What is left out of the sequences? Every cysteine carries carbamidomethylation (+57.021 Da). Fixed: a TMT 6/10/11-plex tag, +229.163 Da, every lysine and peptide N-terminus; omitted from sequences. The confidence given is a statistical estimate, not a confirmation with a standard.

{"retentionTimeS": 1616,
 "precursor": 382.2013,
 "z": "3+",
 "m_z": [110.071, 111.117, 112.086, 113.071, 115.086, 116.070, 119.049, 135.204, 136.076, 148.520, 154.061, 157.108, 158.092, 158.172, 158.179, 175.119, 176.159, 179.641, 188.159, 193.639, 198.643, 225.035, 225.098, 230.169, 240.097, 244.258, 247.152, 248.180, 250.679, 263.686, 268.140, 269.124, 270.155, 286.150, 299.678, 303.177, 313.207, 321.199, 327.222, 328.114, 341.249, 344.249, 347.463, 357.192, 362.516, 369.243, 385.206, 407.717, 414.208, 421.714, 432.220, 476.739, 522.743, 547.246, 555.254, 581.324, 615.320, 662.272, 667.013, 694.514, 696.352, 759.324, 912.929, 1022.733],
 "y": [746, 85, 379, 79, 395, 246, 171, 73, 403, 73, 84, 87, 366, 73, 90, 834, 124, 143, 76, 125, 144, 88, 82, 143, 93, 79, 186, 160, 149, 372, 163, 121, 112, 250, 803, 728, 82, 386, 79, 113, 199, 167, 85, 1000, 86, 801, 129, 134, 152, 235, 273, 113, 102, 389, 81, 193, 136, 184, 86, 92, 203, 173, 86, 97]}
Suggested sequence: RPDDEQR
Estimated probability: 99%
Mods: only the fixed ones | Elemental formula: C43[13C]4H78N15[15N]O17 | Monoisotopic mass: 1143.5835 Da | Matched intensity: 48% | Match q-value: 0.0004 | Protein match: RAB11-binding protein RELCH (RELCH, Q9P260) | Position in protein: 572-578 | Residues whose order the peaks leave open: none
Peak labels: 112.086 is imm(R-NH3); 157.108 is y1-H2O; 158.092 is y1-NH3; 175.119 is y1; 193.639 is b1++; 230.169 is intact tag; 286.150 is y2-NH3; 299.678 is b3++; 303.177 is y2; 328.114 is int. PDD; 357.192 is b4++; 414.208 is y3-H2O; 421.714 is b5++; 432.220 is y3; 476.739 is b6-H2O++; 547.246 is y4; 581.324 is b3-NH3; 662.272 is y5; 696.352 is b4-NH3; 759.324 is y6

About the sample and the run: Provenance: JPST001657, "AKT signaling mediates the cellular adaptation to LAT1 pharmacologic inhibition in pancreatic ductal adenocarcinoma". Origin (species): Homo sapiens. Conditions of this sample: strain: MIA PaCa-2; material: cells. Digestion protease: trypsin. The measurements were made on Q Exactive.